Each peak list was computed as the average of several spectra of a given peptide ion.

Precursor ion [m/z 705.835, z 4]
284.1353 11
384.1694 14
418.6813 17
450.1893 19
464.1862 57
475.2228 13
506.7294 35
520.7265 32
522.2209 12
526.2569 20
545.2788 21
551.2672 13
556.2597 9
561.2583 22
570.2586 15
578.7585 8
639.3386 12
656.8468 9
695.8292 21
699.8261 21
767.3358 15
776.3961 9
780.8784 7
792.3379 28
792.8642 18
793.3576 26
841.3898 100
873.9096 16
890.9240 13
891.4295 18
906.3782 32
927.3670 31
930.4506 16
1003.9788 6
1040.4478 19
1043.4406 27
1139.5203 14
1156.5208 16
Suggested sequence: HIYHTDC[Carbamidomethyl]IVPWLELHNSC[Carbamidomethyl]PIC[Carbamidomethyl]R - 0.99
Modifications: carbamidomethylation on C7, carbamidomethylation on C18 and carbamidomethylation on C21
Elemental formula: C124H186N36O34S3
Matched intensity: 79%
Order not fixed by the main ion series: H1-H4, T5-D6, L12-E13, S17-C18, P19-R22
Peak labels:
  284.1353 int PW
  384.1694 b6++
  464.1862 b7++
  520.7265 b8++
  522.2209 y8++
  526.2569 int PWLE
  545.2788 y4
  551.2672 b4
  561.2583 y13+++
  570.2586 b9++
  578.7585 y9++
  639.3386 int PWLEL
  699.8261 y11++
  767.3358 b6
  776.3961 int PWLELH
  792.3379 y6
  792.8642 y12++
  793.3576 y12++ iso1
  841.3898 y13++
  890.9240 y14++
  891.4295 y14++ iso1
  906.3782 y7
  927.3670 b7
  1040.4478 b8
  1043.4406 y8
  1139.5203 b9
  1156.5208 y9

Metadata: Sample: Zea mays. The fragmentation method was CID.